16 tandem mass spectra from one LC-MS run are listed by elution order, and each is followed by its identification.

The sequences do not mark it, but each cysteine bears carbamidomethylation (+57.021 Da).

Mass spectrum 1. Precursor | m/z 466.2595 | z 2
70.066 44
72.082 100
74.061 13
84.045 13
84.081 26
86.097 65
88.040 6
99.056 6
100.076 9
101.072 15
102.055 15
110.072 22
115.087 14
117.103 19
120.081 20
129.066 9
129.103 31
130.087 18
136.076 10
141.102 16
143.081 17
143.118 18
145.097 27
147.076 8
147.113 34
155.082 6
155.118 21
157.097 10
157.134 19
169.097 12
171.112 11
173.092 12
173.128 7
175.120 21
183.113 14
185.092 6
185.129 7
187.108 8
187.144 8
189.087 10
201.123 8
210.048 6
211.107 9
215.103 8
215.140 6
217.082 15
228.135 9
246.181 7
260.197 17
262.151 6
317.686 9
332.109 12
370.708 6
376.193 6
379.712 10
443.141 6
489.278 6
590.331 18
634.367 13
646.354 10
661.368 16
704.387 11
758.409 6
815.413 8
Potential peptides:
1. VQDDTILK (90%)
Peaks accounted for: imm V = 72.082, imm L/I = 86.097, y1 = 147.113, y1-18 = 129.103, imm K-17 = 84.081, y1-17 = 130.087, y2 = 260.197, imm Q = 101.072, imm T = 74.061, imm Q-17 = 84.045, internal-DDT = 332.109, y6 = 704.387, b2-17 = 211.107, b2 = 228.135, y7-17 = 815.413, imm D = 88.040

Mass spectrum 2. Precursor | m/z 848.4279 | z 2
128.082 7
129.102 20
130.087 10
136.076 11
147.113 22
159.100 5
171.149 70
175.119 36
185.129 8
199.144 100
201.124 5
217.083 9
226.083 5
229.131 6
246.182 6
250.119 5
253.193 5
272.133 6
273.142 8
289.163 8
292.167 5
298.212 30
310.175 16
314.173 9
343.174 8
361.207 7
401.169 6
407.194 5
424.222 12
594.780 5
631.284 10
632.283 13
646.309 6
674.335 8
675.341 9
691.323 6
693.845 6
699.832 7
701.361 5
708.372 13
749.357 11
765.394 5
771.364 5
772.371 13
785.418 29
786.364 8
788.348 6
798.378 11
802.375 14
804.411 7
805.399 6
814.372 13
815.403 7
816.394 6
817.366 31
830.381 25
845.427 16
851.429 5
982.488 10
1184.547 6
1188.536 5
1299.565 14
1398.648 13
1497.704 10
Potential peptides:
1. VVVVDSDHHGNINYK (99%)
Peaks accounted for: b2 = 199.144, a2 = 171.149, b3 = 298.212, y1 = 147.113, y1-18 = 129.102, y7 = 845.427, y2 = 310.175, y11 = 1299.565, y12 = 1398.648, y6 = 708.372, y3 = 424.222, imm Y = 136.076, y13^2 = 749.357, y13 = 1497.704, y8 = 982.488, y1-17 = 130.087, internal-VVD = 314.173, y12^2 = 699.832, b13^2 = 693.845, y12-17^2 = 691.323, y10 = 1184.547, y3-17 = 407.194, b8 = 851.429, y2-18 = 292.167

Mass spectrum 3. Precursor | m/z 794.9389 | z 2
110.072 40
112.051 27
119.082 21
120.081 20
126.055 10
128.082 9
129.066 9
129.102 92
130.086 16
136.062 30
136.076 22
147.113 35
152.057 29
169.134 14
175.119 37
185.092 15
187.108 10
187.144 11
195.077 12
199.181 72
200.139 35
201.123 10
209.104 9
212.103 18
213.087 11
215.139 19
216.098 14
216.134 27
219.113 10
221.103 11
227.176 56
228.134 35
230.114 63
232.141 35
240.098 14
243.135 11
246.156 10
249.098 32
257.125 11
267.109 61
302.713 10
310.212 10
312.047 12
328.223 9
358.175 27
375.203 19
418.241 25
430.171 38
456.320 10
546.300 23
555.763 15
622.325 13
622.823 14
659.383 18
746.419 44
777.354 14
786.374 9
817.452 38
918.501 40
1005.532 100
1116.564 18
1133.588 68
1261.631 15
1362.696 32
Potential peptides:
1. LITQQSTASIQSVGR (99%)
Peaks accounted for: y10 = 1005.532, a2 = 199.181, y11 = 1133.588, internal-TQ = 230.114, b2 = 227.176, y7 = 746.419, y9 = 918.501, y8 = 817.452, y1 = 175.119, y2 = 232.141, y13 = 1362.696, internal-TQQ = 358.175, y4 = 418.241, y5 = 546.300, internal-IT = 215.139, y11-17 = 1116.564, internal-TQ-18 = 212.103, y6 = 659.383, internal-QS = 216.098, y12-18^2 13C = 622.823, y12-18^2 = 622.325, internal-QQ = 257.125, internal-IT-28 = 187.144, internal-SV = 187.108, b3-18 = 310.212, internal-SI = 201.123, b3 = 328.223

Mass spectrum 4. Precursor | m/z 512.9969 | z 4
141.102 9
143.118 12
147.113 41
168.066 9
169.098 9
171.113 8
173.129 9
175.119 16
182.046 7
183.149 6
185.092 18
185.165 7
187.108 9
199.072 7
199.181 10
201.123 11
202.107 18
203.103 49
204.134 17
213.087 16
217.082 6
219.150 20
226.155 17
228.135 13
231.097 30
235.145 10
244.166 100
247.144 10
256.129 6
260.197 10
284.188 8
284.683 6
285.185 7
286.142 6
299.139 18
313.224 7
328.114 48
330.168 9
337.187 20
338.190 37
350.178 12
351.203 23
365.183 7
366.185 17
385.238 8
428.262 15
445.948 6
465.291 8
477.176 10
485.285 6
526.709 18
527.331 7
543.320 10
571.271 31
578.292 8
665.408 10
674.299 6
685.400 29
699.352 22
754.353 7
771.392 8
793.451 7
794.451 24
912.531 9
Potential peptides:
1. VDM[Oxidation]EDAHTHLLSLPDDPK (90%)
Peaks accounted for: y2 = 244.166, internal-PDD = 328.114, y1 = 147.113, y5 = 571.271, b9^2 = 526.709, y2-18 = 226.155, a2 = 187.108, y7 = 771.392, y5^2 = 286.142, b12-18^2 = 674.299

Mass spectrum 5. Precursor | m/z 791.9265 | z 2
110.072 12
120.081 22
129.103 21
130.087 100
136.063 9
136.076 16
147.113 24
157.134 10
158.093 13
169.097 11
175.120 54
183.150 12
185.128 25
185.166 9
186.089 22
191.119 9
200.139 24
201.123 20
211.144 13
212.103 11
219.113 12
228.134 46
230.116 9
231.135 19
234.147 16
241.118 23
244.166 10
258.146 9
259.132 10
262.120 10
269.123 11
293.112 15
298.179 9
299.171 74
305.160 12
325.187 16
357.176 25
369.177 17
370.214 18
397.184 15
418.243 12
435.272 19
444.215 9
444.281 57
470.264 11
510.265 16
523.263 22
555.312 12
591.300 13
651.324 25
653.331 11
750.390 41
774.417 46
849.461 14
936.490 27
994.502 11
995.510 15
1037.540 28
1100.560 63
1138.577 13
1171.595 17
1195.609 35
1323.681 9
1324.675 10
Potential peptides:
1. IANLAPNNAIVESEK (90%)
Peaks accounted for: y1-17 = 130.087, b3 = 299.171, y10 = 1100.560, b2 = 185.128, y1 = 147.113, y1-18 = 129.103, y11 = 1171.595, internal-PNNAI = 510.265, internal-APNN = 397.184, y5 = 591.300, a2 = 157.134, y2-17 = 259.132, y2-18 = 258.146

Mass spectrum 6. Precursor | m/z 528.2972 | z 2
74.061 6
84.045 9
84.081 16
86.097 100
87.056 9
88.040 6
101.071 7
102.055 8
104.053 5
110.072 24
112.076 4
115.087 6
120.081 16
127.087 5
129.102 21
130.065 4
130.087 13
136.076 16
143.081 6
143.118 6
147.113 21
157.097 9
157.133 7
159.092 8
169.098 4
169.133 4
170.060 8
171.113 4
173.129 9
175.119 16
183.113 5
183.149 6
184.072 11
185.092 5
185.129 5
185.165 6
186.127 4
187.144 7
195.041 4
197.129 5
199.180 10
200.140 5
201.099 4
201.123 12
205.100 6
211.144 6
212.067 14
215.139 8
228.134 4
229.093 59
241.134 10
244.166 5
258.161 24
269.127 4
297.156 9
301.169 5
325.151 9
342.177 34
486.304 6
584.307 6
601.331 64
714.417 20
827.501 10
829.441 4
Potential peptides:
1. NNLLPLTRD (90%)
Peaks accounted for: imm L/I = 86.097, y5 = 601.331, b2 = 229.093, b3 = 342.177, y6 = 714.417, b2-17 = 212.067, y7 = 827.501, b3-17 = 325.151, a1 = 87.056, internal-LT = 215.139, internal-LT-28 = 187.144, imm D = 88.040, internal-LP-28 = 183.149, y5-17 = 584.307, imm T = 74.061, internal-LP = 211.144, y5^2 = 301.169, internal-LT-18 = 197.129, internal-NL-28 = 200.140, a2 = 201.099, internal-NL = 228.134

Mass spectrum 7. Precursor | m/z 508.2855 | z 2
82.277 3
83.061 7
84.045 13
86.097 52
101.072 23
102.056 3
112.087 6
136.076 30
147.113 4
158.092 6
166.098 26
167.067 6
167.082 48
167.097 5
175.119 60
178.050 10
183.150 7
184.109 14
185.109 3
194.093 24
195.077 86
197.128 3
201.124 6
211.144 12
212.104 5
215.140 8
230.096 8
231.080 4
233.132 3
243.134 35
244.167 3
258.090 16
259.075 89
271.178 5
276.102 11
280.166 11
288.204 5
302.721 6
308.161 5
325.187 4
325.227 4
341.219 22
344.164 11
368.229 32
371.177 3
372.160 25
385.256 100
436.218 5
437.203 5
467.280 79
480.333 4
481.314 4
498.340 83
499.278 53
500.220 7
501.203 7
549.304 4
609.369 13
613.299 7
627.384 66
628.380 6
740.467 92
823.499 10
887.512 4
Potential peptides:
1. QM[Oxidation]LELPLR (99%)
Peaks accounted for: y3 = 385.256, y6 = 740.467, b2-17 = 259.075, y4 = 498.340, y5 = 627.384, y1 = 175.119, prec-18^2 = 499.278, imm L/I = 86.097, internal-LE = 243.134, y3-17 = 368.229, b3-17 = 372.160, a1 = 101.072, b2-18 = 258.090, y5-18 = 609.369, imm E-18 = 84.045, internal-LP = 211.144, b2 = 276.102, internal-LE-28 = 215.140, internal-LP-28 = 183.150, b5-18 = 613.299, b4-17 = 501.203, b4-18 = 500.220, y1-17 = 158.092, imm R-17 = 112.087, y2-17 = 271.178, b2-64 = 212.104, y2 = 288.204, b3-64 = 325.187, y4-17 = 481.314, y4-18 = 480.333, b3-18 = 371.177, imm E = 102.056

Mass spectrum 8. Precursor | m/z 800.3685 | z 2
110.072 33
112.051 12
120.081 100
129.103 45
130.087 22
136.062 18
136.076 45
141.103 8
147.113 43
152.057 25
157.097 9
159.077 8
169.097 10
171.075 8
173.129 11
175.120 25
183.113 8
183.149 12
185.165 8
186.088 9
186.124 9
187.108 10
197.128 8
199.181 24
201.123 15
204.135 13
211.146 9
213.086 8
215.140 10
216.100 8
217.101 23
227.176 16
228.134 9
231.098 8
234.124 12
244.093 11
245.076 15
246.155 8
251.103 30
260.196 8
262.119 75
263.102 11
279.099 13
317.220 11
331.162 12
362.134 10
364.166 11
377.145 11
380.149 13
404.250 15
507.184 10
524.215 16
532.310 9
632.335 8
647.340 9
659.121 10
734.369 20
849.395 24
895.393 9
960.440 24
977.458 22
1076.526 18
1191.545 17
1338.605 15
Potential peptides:
1. FNFDVQDSDQSGLK (99%)
Peaks accounted for: imm F = 120.081, b2 = 262.119, y1-18 = 129.103, y1 = 147.113, y9-17 = 960.440, y8 = 849.395, y1-17 = 130.087, y9 = 977.458, y7 = 734.369, y10 = 1076.526, y11 = 1191.545, b4 = 524.215, y12 = 1338.605, y4 = 404.250, a2 = 234.124, internal-FD = 263.102, internal-QD = 244.093, y3 = 317.220, internal-NFD = 377.145, b4-17 = 507.184, internal-VQ = 228.134, y6 = 647.340, y5 = 532.310, internal-QS = 216.100, y2 = 260.196

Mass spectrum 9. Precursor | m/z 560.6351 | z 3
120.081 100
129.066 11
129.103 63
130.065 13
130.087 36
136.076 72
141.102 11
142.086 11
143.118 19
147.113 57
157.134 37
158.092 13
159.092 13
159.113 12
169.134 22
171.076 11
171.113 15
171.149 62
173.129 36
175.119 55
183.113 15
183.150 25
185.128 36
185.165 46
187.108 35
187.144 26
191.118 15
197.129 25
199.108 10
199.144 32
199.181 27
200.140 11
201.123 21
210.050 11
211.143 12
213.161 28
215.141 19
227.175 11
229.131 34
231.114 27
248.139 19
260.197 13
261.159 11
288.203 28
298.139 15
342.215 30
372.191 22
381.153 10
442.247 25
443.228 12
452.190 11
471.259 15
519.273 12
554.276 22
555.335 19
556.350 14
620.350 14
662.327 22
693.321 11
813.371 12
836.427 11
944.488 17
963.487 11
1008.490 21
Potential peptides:
1. QFLAIVGDTDGM[Oxidation]IRK (90%)
Peaks accounted for: imm F = 120.081, y1-18 = 129.103, y1 = 147.113, y1-17 = 130.087, b4-18 = 442.247, b3-17 = 372.191, y10^2 = 554.276, y9 = 1008.490, b5-18 = 555.335, a2 = 248.139, y5 = 620.350, b4-17 = 443.228, y7 = 836.427, y3-17^2 = 200.140

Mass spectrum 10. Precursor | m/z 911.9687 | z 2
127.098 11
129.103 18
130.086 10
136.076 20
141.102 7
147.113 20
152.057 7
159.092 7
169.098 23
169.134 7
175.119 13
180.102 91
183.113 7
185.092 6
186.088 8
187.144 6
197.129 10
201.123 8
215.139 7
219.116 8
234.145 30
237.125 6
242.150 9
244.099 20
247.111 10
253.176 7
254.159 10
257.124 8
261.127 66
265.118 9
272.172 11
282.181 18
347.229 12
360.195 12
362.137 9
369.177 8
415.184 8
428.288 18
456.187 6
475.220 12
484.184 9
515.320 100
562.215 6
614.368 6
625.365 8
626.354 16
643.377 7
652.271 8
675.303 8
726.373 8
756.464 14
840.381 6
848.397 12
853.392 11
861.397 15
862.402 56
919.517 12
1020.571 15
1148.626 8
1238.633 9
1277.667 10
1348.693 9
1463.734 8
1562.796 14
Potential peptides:
1. IM[Oxidation]VDAEQTYLQPAISK (99%)
Peaks accounted for: y5 = 515.320, b2 = 261.127, y2 = 234.145, internal-PA = 169.098, imm Y = 136.076, y1 = 147.113, y1-18 = 129.103, internal-PAI = 282.181, y6-17 = 626.354, y9 = 1020.571, y14 = 1562.796, y7 = 756.464, y3 = 347.229, b3 = 360.195, y8 = 919.517, b4 = 475.220, b2-64 = 197.129, y11 = 1277.667, y1-17 = 130.086, internal-M[Oxidation]V = 247.111, internal-TY = 265.118, internal-M[Oxidation]VD = 362.137, y12 = 1348.693, internal-LQ = 242.150, internal-IS = 201.123, internal-VDAE = 415.184, internal-M[Oxidation]V-28 = 219.116, y13 = 1463.734, y10 = 1148.626, b6 = 675.303, y6-18 = 625.365, internal-IS-18 = 183.113, internal-PA-28 = 141.102, y6 = 643.377, internal-TY-28 = 237.125

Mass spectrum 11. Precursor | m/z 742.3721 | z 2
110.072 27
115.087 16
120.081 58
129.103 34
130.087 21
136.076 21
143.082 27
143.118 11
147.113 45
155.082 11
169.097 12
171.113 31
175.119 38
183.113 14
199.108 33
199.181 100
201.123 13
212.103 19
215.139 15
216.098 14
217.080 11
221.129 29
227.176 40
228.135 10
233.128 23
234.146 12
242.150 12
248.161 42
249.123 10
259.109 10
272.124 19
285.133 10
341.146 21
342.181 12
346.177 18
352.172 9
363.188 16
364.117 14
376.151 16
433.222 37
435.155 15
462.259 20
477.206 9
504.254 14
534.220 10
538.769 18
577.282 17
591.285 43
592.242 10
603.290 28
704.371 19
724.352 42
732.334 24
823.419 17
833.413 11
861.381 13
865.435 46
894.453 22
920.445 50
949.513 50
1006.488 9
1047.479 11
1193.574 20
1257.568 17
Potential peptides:
1. IITDM[Oxidation]AVFDVDTK (99%)
Peaks accounted for: a2 = 199.181, imm F = 120.081, y1 = 147.113, y6 = 724.352, y2 = 248.161, b2 = 227.176, y1-18 = 129.103, y8 = 894.453, y1-17 = 130.087, y11-64 = 1193.574, y4 = 462.259, y5 = 577.282, y7 = 823.419, y11 = 1257.568, y3 = 363.188, internal-TDM[Oxidation]A = 435.155, internal-TDM[Oxidation] = 364.117

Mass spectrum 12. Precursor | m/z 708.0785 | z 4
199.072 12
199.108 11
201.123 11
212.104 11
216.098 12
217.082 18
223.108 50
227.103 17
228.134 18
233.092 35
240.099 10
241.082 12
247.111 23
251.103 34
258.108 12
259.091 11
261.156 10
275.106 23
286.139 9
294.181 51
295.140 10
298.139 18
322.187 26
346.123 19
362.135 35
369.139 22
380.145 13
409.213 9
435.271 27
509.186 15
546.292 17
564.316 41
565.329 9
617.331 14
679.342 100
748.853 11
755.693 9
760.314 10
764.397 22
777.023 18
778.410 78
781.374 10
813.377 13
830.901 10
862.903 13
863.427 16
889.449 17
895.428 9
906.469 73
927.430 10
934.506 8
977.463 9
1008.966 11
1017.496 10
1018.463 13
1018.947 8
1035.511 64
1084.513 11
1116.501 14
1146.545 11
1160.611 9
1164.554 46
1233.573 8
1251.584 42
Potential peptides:
1. GDLNTPGGTYEVESM[Oxidation]GFRDHAGLDFK (90%)
Peaks accounted for: y2 = 294.181, y21^3 = 777.023, y20^2 = 1116.501, b9 = 813.377, y15^2 = 862.903, y13^2 = 748.853, y17^2 = 1008.966, y20-64^2 = 1084.513, y16^2 = 927.430, b3 = 286.139, y3 = 409.213, y16-64^2 = 895.428
Probably co-isolated: YSEEQVDELFR, 2+, precursor 707.83. Ions: b2 = 251.103, y2 = 322.187, b3 = 380.145, y3 = 435.271, b4 = 509.186, y4 = 564.316, y5 = 679.342, y6 = 778.410, y7 = 906.469, y8 = 1035.511, y9 = 1164.554, y10 = 1251.584

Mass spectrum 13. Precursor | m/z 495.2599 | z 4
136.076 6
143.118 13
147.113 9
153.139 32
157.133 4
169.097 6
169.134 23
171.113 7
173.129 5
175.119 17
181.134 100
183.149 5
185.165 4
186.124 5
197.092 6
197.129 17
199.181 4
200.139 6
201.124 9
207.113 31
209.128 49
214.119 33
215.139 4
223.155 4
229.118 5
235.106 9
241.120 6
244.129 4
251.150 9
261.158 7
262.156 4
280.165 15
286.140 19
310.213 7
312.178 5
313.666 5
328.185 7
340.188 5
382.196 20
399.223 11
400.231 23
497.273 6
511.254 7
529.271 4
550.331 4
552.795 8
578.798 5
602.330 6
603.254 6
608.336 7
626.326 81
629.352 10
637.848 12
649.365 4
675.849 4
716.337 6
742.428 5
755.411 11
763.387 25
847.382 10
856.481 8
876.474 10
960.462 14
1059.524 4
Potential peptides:
1. QSLEAVEDLHNIGFLHR (90%)
Peaks accounted for: y1 = 175.119, y5 = 629.352, y7 = 856.481, b5-18 = 511.254, y8^2 = 497.273, y2 = 312.178, y11^2 = 675.849

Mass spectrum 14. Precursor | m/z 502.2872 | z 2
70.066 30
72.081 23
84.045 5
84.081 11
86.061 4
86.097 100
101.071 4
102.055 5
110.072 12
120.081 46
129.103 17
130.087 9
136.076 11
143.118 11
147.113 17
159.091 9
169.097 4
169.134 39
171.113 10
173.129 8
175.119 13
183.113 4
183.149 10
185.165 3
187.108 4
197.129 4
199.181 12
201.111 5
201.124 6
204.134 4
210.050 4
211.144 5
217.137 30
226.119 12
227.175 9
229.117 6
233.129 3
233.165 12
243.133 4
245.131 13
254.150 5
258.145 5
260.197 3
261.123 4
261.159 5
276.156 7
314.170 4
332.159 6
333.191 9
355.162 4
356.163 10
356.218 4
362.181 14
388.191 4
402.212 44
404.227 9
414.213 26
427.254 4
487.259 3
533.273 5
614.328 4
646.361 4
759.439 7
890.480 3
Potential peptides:
1. LMLLEAWK (99%)
Peaks accounted for: imm L/I = 86.097, a2 = 217.137, y1 = 147.113, y1-18 = 129.103, b2 = 245.131, imm K-17 = 84.081, y1-17 = 130.087, y2 = 333.191, imm W = 159.091, y3 = 404.227, y6 = 759.439, imm E = 102.055, y4 = 533.273, imm E-18 = 84.045, y5 = 646.361, internal-LLEA = 427.254, internal-LEA = 314.170, internal-LLE = 356.218, y7 = 890.480, internal-MLLE = 487.259

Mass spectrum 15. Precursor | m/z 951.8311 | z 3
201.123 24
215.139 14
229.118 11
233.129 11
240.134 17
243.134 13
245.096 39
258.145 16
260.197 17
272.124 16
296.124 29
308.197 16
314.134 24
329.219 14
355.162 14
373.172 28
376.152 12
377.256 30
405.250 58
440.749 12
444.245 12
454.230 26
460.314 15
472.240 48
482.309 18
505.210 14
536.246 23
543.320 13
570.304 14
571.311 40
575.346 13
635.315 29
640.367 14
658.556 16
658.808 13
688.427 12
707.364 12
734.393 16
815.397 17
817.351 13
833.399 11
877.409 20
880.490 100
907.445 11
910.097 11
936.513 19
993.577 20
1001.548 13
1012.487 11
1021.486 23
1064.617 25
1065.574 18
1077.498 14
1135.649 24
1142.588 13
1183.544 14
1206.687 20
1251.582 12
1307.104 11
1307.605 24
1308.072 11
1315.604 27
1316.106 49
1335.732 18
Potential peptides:
1. VTGVDVPM[Oxidation]PYTQTLEAAALPTAEHVVK (90%)
Peaks accounted for: y8 = 880.490, b5 = 472.240, b6 = 571.311, internal-PTAEHV = 635.315, internal-TGVD = 373.172, b5-18 = 454.230, y10 = 1064.617, b2 = 201.123, y11 = 1135.649, internal-PTAEH = 536.246, y9 = 993.577, y12 = 1206.687, y4 = 482.309, y13 = 1335.732, b3-18 = 240.134, b8 = 815.397, internal-GVD = 272.124, b3 = 258.145, internal-PM[Oxidation]PY = 505.210, y8^2 = 440.749, a5 = 444.245

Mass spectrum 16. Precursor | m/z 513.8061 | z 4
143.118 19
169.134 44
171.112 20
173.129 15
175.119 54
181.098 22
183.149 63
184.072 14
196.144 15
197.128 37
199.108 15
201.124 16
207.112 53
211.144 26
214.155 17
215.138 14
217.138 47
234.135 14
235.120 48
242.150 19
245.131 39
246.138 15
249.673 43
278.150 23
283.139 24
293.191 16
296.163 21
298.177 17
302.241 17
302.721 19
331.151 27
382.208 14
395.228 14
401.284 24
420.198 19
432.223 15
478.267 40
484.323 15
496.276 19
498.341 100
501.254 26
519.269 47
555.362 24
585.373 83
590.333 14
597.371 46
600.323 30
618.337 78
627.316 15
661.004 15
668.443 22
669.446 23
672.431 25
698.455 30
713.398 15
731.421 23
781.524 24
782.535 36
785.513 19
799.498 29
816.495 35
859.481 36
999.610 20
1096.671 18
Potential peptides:
1. HPNAVVLQPPTVTISPLIR (99%)
Peaks accounted for: y4 = 498.341, y5 = 585.373, b6 = 618.337, internal-PL-28 = 183.149, y1 = 175.119, b2 = 235.120, b5 = 519.269, y11^2 = 597.371, y4^2 = 249.673, internal-TI-18 = 197.128, b8 = 859.481, y6 = 698.455, b6-18 = 600.323, y7 = 799.498, b3-18 = 331.151, b5-18 = 501.254, internal-PL = 211.144, y3 = 401.284, internal-PNA = 283.139, internal-PPT-18 = 278.150, b7 = 731.421, internal-PT-18 = 181.098, internal-PPT = 296.163, internal-AV = 171.112, y9 = 999.610, internal-AV-28 = 143.118, internal-LQ = 242.150, b4 = 420.198, internal-PPTVT = 496.276, y10 = 1096.671, internal-LQ-28 = 214.155, internal-PTV = 298.177, internal-TV = 201.124, y5^2 = 293.191, b7-18 = 713.398, internal-PT = 199.108, internal-TV-28 = 173.129, internal-TI = 215.138, internal-PNAV = 382.208, internal-PPTV = 395.228

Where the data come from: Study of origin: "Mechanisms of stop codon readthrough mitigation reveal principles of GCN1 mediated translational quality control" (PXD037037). Species in the dataset: Caenorhabditis elegans and Homo sapiens. Worm lysates were used for GFP-Trap or UV-crosslinked biotinylated-probe mRNA pull-down. Bound proteins were digested on-bead with the iST kit (trypsin) and measured label-free on a Q Exactive HF. Cleavage enzyme: trypsin. Tandem mass spectra were obtained on Q Exactive HF by means of HCD fragmentation.